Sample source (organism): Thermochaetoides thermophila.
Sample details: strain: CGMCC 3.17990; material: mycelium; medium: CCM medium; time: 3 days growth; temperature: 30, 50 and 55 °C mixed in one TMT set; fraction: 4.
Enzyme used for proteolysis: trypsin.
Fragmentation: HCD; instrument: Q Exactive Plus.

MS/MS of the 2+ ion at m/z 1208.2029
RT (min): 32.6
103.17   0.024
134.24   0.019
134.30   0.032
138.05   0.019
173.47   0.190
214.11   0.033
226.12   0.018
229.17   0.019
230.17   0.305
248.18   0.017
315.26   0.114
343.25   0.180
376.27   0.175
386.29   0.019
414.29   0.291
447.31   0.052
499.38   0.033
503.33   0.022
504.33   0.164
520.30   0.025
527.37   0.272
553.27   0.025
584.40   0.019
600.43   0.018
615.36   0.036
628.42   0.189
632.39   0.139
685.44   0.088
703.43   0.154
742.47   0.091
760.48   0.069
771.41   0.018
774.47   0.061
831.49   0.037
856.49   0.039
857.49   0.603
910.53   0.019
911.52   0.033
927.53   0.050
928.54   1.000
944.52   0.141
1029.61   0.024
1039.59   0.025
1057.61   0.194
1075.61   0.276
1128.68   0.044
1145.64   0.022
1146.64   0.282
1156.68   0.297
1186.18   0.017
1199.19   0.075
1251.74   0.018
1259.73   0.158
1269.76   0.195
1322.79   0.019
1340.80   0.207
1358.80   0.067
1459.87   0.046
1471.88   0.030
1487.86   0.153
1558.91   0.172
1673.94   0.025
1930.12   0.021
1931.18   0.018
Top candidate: [+229.1629]-IALTGGN[+0.9840]SLVIAFPGAAQGAK[+229.1629]
Conf.: 99%
Modified residues: a TMT 6/10/11-plex tag on the N-terminus, deamidation on N7 and a TMT 6/10/11-plex tag on K21
Calculated mass: 2414.3939 Da
Matched intensity: 90%
Bonds covered: 20 of 20
Protein's organism: Chaetomium thermophilum
Residues whose order the peaks leave open: none
Assignments: 928.54 (y8+), 857.49 (b7+), 230.17 (whole tag), 1156.68 (b10+), 414.29 (b2+), 1146.64 (y10+), 1075.61 (y9+), 527.37 (b3+), 1340.80 (b12+), 1269.76 (b11+), 1057.61 (b9+), 628.42 (b4+), 343.25 (b1+), 376.27 (y1+), 1558.91 (y14+), 504.33 (y3+), 1259.73 (y11+), 703.43 (y5+), 1487.86 (b13+), 944.52 (b8+), 632.39 (y4+), 315.26 (a1+), 742.47 (b6+), 685.44 (b5+), 1199.19 (prec-H2O++), 1358.80 (y12+), 774.47 (y6+), 447.31 (y2+), 1459.87 (a13+), 1128.68 (a10+), 831.49 (y7+), 615.36 (y4-NH3+), 911.52 (y8-NH3+), 499.38 (a3+), 1471.88 (y13+), 1039.59 (b9-H2O+), 1673.94 (y15+), 1029.61 (a9+), 386.29 (a2+), 1322.79 (b12-H2O+), 600.43 (a4+), 226.12 (internal-PGA), 1251.74 (b11-H2O+)